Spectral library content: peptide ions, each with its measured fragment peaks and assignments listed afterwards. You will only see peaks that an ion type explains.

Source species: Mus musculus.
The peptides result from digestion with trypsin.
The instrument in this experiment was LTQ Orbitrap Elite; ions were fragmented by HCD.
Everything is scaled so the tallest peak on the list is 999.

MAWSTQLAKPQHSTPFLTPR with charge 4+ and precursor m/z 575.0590
120.083, 119 Imm-F
159.094, 999 Imm-W
161.094, 58 internal ST-28
171.079, 79 internal ST-18
175.092, 920 a2
175.121, 116 y1
189.090, 63 internal ST
200.142, 98 internal AK
203.088, 353 b2
212.105, 50 internal TQ-18
217.136, 105 internal PF-28
226.122, 95 internal PQ
230.116, 108 internal TQ
230.132, 154 internal AW-28
242.153, 44 internal QL
245.131, 79 internal PF
246.128, 46 internal WS-28
255.149, 94 y2-17
256.111, 39 internal WS-18
258.127, 276 internal AW
272.175, 147 y2
274.122, 98 internal WS
299.139, 117 internal STQ-18
313.192, 39 internal QLA
317.150, 114 internal STQ
343.203, 78 internal TQL
345.162, 44 internal AWS
363.181, 56 internal PQH
365.721, 255 y6^2+
373.224, 144 y3
389.171, 44 b3
414.242, 48 internal TQLA
430.236, 80 internal STQL
486.310, 224 y4
519.284, 40 y9-18^2+
528.291, 97 y9^2+
631.844, 49 y11-18^2+
632.342, 51 y11-17^2+
633.382, 197 y5
640.849, 270 y11^2+
704.898, 134 y12^2+
730.434, 926 y6
740.418, 141 y13^2+
740.919, 154 y13^2+ isotope
788.450, 51 y14-17^2+
796.960, 191 y14^2+
831.482, 206 y7
852.477, 117 y15-17^2+
860.992, 77 y15^2+
911.516, 124 y16^2+
918.515, 293 y8
946.521, 49 y17-17^2+
955.031, 234 y17^2+
1055.576, 126 y9
1280.692, 418 y11
Chance of being right: 90%

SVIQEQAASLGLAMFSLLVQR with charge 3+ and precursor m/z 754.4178
120.080, 241 Imm-F
159.112, 327 a2
175.118, 193 y1
187.107, 286 b2
242.149, 185 internal GLA
286.151, 53 y2-17
300.187, 62 b3
303.177, 295 y2
402.247, 421 y3
428.251, 60 b4
515.329, 549 y4
628.414, 289 y5
715.442, 782 y6
862.513, 999 y7
993.550, 704 y8
1064.587, 449 y9
1084.562, 106 b11
1234.696, 101 y11
Chance of being right: 99%

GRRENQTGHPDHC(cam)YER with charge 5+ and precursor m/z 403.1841
133.043, 189 Imm-C(cam)
136.076, 153 Imm-Y
158.092, 24 y1-17
175.119, 298 y1
185.093, 45 internal PD-28
197.103, 35 b2-17
213.088, 72 internal PD
225.098, 100 internal DH-28
250.141, 29 b4^2+
253.094, 73 internal DH
286.152, 95 y2-18
287.136, 30 y2-17
304.163, 376 y2
305.127, 56 y4-18^2+
305.621, 31 y4-17^2+
307.162, 73 b5^2+
314.131, 117 y4^2+
326.137, 294 y7^3+
346.172, 90 b9^3+
350.147, 107 internal HPD
371.193, 86 b6^2+
382.661, 247 y5^2+
399.781, 25 prec-17^5+
399.982, 33 prec-17^5+ isotope
407.169, 24 internal GHPD
412.710, 38 b7-18^2+
416.867, 224 b11^3+
421.716, 103 b7^2+
431.170, 36 y6-18^2+
440.174, 163 y6^2+
441.226, 73 b8-18^2+
441.718, 37 b8-17^2+
450.227, 999 b8^2+
462.553, 249 b12^3+
467.225, 403 y3
479.694, 124 y7-18^2+
488.701, 401 y7^2+
510.247, 36 b9-17^2+
518.756, 407 b9^2+
596.288, 47 b5-17
610.232, 76 y4-17
616.286, 40 b11-17^2+
624.795, 337 b11^2+
627.256, 405 y4
764.314, 137 y5
879.343, 81 y6
882.420, 26 b8-17
899.446, 33 b8
976.397, 28 y7
Chance of being right: 99%

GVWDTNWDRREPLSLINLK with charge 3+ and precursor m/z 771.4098
129.102, 999 a2
130.086, 354 y1-17
147.113, 529 y1
157.097, 123 b2
159.092, 414 Imm-W
242.186, 58 y2-18
260.197, 261 y2
357.213, 95 y3-17
374.240, 144 y3
661.406, 65 y11-17^2+
669.914, 313 y11^2+
708.330, 119 b11^2+
765.737, 113 prec-17^3+
847.909, 67 b14-18^2+
856.912, 149 b14^2+
897.577, 92 y8
913.456, 349 b15^2+
928.011, 82 y15^2+
969.995, 336 b16^2+
977.016, 56 y16-17^2+
977.519, 88 y16-17^2+ isotope
985.518, 55 y16^2+
1027.017, 748 b17^2+
1069.562, 265 y17-18^2+
1070.059, 429 y17-17^2+
1078.563, 99 y17^2+
1083.558, 142 b18^2+
1084.059, 222 b18^2+ isotope
Chance of being right: 99%

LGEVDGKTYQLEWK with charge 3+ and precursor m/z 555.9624
129.104, 999 y1-18
130.088, 207 y1-17
136.077, 171 Imm-Y
143.120, 252 a2
147.115, 427 y1
159.093, 774 Imm-W
171.115, 602 b2
286.144, 122 internal GEV
300.159, 367 b3
301.156, 97 internal DGK
315.184, 72 y2-18
316.168, 120 y2-17
333.196, 806 y2
444.230, 266 y3-18
462.238, 145 y3
537.274, 112 b10-18^2+
575.326, 259 y4
576.814, 313 y9^2+
625.321, 88 y10-18^2+
634.326, 290 y10^2+
683.863, 169 y11^2+
686.359, 101 y5-17
703.390, 154 y5
748.389, 93 y12^2+
748.890, 96 y12^2+ isotope
767.888, 76 y13-18^2+
776.897, 453 y13^2+
866.453, 200 y6
967.499, 420 y7
1152.625, 131 y9
1267.646, 124 y10
Chance of being right: 90%